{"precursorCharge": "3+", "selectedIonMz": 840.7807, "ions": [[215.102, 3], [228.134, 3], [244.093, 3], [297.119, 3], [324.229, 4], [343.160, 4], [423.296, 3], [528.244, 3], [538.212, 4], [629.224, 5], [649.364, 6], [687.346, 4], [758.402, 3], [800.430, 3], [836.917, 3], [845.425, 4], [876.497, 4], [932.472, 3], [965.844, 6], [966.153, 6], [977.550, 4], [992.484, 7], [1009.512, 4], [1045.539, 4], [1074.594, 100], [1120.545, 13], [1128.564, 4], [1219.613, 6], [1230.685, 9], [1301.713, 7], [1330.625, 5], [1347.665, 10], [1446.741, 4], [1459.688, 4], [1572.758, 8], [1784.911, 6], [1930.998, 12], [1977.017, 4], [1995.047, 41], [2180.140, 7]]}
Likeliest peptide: unidentified
Precursor neutral mass: 2519.320 Da

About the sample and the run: Species: Arabidopsis thaliana. The sample: strain: Col-0; material: root; treatment: biotin 150 µM, 1 h; extract: streptavidin pull-down of biotinylated proteins. Digestion protease: trypsin. Data acquired on Q Exactive HF. Fragments with a clear isotope pattern were recalculated as singly charged ions.